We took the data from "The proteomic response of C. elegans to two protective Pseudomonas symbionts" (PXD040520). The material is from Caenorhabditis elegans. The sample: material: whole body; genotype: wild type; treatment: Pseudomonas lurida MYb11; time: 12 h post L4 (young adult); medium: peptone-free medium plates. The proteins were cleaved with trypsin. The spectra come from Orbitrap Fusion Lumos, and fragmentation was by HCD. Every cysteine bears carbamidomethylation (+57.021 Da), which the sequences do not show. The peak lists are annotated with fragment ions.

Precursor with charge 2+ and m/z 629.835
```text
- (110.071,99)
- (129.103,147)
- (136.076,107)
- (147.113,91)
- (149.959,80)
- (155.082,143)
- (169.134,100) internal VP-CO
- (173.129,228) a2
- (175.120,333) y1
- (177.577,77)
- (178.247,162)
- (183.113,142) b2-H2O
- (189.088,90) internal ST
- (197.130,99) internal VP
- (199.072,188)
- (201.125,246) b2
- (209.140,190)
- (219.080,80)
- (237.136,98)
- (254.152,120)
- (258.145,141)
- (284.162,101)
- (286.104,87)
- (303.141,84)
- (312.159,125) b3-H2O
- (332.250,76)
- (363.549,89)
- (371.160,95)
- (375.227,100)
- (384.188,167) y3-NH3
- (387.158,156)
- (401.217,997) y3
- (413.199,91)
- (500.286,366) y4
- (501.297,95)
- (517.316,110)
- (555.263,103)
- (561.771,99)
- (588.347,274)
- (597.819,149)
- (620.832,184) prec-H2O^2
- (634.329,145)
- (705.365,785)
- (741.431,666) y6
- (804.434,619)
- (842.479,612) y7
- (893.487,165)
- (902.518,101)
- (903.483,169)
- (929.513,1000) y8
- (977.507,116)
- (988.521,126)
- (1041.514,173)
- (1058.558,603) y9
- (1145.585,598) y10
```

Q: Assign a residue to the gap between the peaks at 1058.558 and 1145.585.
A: gap=87.027; residue=serine (S); residue mass=87.032

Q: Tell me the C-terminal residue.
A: Arginine, symbol R.

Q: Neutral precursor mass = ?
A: Applying (m/z − 1.00728) × 2 yields 1257.655 Da.

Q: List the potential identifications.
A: LSESTIQVPER 0.99

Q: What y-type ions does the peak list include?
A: y1, y3, y4, y6, y7, y8, y9 and y10.

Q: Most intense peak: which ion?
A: m/z 929.513 is labelled y8, which refers to the last 8 residues (STIQVPER), charge 1+.

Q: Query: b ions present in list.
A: b2.